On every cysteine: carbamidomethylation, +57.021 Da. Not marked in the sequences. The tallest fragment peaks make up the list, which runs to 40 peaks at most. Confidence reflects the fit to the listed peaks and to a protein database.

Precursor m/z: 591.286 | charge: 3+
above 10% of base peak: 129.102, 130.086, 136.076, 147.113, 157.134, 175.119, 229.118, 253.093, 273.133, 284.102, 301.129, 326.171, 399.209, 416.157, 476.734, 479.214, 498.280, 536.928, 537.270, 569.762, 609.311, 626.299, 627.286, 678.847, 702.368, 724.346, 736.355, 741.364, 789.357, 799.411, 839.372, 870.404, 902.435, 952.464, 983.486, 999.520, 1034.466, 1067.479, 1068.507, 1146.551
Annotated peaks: {"175.119": "y1", "399.209": "y3", "498.280": "y4", "741.364": "y6", "870.404": "y7", "983.486": "y8", "1146.551": "y9", "678.847": "y11++", "736.355": "y12++", "536.928": "y13+++", "301.129": "b2", "416.157": "b3", "626.299": "b5", "789.357": "b6", "902.435": "b7", "609.311": "y5-NH3", "273.133": "a2", "253.093": "internal-HD", "326.171": "internal-DPL", "136.076": "imm(Y)"}
Leading candidate: YHDPLYLEDQVSHR (confidence 99%)
PTMs: none
Chemical formula: C79H114N22O25
Calculated monoisotopic mass: 1770.8325 Da
Bonds covered: 10 of 13
Species: Homo sapiens
Order taken from the database: P4-L5, D9-Q10, S12-H13

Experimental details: Organism(s): Homo sapiens. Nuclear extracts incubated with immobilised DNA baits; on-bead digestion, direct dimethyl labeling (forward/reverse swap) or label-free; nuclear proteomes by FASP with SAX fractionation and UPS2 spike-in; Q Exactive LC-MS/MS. Conditions of this sample: material: peripheral blood mononuclear cell nuclear extract; treatment: none (nuclear proteome); extract: nuclear extract, FASP digest; method: label-free, SAX fractionation; fraction: SAX pH 6. Fragmentation was carried out by HCD.